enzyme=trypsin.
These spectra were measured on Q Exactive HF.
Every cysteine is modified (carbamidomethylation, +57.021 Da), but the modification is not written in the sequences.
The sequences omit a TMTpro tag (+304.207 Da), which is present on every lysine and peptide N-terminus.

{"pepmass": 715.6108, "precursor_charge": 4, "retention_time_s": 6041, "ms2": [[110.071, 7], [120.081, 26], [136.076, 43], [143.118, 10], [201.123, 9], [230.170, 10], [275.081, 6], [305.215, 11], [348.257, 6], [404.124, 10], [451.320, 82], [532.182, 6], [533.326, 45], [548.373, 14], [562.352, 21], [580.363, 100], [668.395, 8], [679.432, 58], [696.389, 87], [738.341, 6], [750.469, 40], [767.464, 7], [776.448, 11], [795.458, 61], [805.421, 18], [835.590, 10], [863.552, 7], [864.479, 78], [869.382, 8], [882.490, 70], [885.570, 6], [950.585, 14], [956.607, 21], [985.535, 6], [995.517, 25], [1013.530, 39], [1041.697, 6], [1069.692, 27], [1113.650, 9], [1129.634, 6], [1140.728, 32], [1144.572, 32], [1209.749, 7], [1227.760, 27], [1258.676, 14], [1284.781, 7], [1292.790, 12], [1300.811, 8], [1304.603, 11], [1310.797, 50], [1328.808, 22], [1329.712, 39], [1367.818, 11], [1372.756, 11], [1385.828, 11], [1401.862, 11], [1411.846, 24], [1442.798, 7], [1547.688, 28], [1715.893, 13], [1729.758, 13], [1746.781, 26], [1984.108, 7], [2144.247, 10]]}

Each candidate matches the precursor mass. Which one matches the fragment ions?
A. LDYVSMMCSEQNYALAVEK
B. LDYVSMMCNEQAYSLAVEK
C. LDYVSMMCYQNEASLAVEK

Selected: B, LDYVSMMCNEQAYSLAVEK. b and y ions that find a matching peak: 13 for A, 16 for B and 14 for C.

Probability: 0.99
Assigned peaks:
y1	451.320
y2	580.363
y3	679.432
y4	750.469
y5	863.552
y6	950.585
y7	1113.650
b2	533.326
b3	696.389
b4	795.458
b5	882.490
b6	1013.530
b7	1144.572
b8	1304.603
b10	1547.688
b12	1746.781
y2-H2O	562.352
b5-H2O	864.479
b6-H2O	995.517
b12-NH3	1729.758
a3	668.395
a4	767.464
a6	985.535
int(SL)	201.123
int(CN)	275.081
int(CNE)	404.124
int(CNEQ)	532.182
immonium Y	136.076
whole tag	305.215